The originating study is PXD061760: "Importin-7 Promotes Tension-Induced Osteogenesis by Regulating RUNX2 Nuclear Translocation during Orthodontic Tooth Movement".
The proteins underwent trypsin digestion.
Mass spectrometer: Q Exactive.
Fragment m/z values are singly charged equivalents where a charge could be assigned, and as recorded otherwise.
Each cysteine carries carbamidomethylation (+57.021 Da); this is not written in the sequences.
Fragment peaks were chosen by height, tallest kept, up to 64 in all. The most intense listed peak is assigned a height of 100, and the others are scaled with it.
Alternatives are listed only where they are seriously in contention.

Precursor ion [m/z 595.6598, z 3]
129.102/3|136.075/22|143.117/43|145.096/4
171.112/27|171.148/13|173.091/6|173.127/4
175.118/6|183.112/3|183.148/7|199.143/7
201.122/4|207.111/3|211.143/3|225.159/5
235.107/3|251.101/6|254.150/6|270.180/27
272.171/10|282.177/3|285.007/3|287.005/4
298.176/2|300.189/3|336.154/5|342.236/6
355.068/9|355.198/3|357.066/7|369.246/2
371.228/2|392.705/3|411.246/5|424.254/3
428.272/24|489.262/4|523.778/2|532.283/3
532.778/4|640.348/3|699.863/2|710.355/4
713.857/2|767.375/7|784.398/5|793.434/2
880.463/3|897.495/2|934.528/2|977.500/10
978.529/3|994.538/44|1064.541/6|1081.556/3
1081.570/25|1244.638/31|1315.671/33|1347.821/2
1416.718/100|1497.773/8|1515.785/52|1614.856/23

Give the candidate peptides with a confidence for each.
GIVVTAYSPLGSPDRPR
Estimated probability: 99%

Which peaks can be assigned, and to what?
{"y13": 1416.718, "y14": 1515.785, "y9": 994.538, "a2": 143.117, "y12": 1315.671, "y11": 1244.638, "b2": 171.112, "b3": 270.180, "y10": 1081.570, "y3": 428.272, "y15": 1614.856, "immonium Y": 136.075, "VV-CO internal": 171.148, "y2": 272.171, "y14-H2O": 1497.773, "y7-NH3": 767.375, "PL-CO internal": 183.148, "VV internal": 199.143, "y10-NH3": 1064.541, "TA internal": 173.091, "y1": 175.118, "YS internal": 251.101, "y7": 784.398, "TAY internal": 336.154, "y3-NH3": 411.246, "TA-CO internal": 145.096, "y6-NH3": 710.355, "y9-NH3²⁺": 489.262, "VT internal": 201.122, "y10-NH3²⁺": 532.778, "VT-CO internal": 173.127, "PL internal": 211.143, "y5": 640.348, "SPLG internal": 355.198, "AY internal": 235.107, "VT-H2O internal": 183.112, "y7²⁺": 392.705, "VVT internal": 300.189, "y10-H2O²⁺": 532.283, "y8-NH3": 880.463, "AY-CO internal": 207.111, "SPL internal": 298.176, "b4": 369.246, "y13-H2O²⁺": 699.863, "VVTA internal": 371.228}